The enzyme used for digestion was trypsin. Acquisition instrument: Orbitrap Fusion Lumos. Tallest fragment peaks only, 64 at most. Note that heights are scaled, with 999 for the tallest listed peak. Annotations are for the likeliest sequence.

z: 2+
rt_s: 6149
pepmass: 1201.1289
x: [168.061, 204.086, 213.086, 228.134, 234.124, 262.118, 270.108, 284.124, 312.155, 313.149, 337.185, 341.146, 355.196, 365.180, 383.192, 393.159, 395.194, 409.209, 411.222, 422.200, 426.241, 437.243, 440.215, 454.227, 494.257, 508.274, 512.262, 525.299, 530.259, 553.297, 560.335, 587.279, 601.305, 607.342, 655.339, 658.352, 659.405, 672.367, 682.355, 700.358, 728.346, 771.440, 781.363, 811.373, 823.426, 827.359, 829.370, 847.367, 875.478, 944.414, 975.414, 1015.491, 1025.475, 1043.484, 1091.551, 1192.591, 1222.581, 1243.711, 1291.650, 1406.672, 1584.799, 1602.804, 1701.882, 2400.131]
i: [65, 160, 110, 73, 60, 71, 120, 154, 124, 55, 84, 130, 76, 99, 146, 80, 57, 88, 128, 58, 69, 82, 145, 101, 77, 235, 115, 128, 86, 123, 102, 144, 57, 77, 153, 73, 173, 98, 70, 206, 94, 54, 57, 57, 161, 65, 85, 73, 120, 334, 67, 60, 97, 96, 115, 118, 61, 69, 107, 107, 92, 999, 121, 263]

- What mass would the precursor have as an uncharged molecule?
  Neutral mass: 2400.243 Da; formula: (m/z − 1.00728) × 2.

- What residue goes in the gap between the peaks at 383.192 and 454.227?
  gap=71.035; residue=alanine (A); residue mass=71.037

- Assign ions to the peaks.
  - internal GPD, 270.108
- internal PDA, 284.124
- internal PVD, 312.155
- internal GPDA, 341.146
- a4, 355.196
- b4-H2O, 365.180
- b4, 383.192
- internal VPVD, 411.222
- b5, 454.227
- a6, 525.299
- internal PDAVF, 530.259
- b6, 553.297
- y5, 560.335
- y6, 659.405
- a7, 672.367
- b7-H2O, 682.355
- b7, 700.358
- y8, 875.478
- y10, 1091.551
- y11, 1192.591
- y12, 1291.650
- y13, 1406.672
- y15-H2O, 1584.799
- y15, 1602.804
- y16, 1701.882

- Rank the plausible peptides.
  LGPDAVFVPVDVTSETDVQTALK
Match confidence: 99%

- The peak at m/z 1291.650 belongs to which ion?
  The annotation at m/z 1291.650 is y12, which stands for the last 12 residues (VTSETDVQTALK), charge 1+.

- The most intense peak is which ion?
  That's y15 at m/z 1602.804, in other words the last 15 residues (PVDVTSETDVQTALK), charge 1+.

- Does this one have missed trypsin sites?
  Zero.